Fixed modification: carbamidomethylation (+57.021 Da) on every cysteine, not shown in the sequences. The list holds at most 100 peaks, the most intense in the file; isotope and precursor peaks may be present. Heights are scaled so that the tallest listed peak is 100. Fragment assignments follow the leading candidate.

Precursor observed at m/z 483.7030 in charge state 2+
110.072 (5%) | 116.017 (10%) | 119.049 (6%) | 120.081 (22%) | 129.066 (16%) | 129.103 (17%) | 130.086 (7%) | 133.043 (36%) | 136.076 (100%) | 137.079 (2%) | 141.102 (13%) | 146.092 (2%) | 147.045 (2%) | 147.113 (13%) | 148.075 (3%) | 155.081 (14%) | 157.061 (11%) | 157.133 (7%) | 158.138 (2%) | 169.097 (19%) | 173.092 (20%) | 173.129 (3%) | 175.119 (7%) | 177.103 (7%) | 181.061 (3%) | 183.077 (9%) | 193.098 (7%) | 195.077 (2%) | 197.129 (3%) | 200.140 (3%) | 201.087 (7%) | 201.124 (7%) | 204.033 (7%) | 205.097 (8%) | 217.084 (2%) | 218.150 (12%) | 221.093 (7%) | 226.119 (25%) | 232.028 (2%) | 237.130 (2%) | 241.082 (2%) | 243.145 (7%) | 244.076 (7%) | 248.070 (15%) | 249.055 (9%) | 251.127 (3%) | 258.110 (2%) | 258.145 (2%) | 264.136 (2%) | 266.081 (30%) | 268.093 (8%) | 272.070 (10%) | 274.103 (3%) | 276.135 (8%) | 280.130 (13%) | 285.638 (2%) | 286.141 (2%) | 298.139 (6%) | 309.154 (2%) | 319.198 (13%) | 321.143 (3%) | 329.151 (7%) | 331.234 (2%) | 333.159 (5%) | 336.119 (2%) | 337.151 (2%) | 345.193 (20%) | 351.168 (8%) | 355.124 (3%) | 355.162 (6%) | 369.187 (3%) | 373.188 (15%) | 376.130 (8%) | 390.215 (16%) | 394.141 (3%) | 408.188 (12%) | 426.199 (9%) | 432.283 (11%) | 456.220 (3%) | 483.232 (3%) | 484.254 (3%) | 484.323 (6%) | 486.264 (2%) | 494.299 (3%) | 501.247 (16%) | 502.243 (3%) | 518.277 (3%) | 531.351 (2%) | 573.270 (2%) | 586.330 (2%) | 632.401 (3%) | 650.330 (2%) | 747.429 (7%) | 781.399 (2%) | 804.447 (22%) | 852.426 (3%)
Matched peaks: 266.08 y2, 394.14 y3, 201.09 b2, 298.14 b3, 426.20 b5, 573.27 b6, 248.07 y2-H2O, 376.13 y3-H2O, 183.08 b2-H2O, 280.13 b3-H2O, 351.17 b4-H2O, 408.19 b5-H2O, 173.09 a2, 226.12 int. PAG, 276.14 int. AGF, 333.16 int. GFQ, 373.19 int. PAGF, 501.25 int. PAGFQ, 120.08 imm(F), 133.04 imm(C(cam))
Peptide call: EAPAGFQCS
Confidence in the match: 98%
Next best: none
Modifications: only the fixed ones
Formula: C40H59N11O15S
Monoisotopic mass: 965.3913 Da
Error: +0.2 ppm
Matched intensity: 33%
Bond coverage: 5 of 8
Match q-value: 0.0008
Protein's organism: Solanum lycopersicum
Observed mass: 965.391 Da
Order not shown by the fragments: E1-A2, A4-G5, C8-S9

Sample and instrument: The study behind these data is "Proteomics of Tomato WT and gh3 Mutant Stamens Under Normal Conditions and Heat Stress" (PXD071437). Organism(s): Solanum lycopersicum. Sample details: strain: Micro-Tom; material: stamens from 10 mm floral buds. Protein cleavage by trypsin. Note that the instrument was Q Exactive.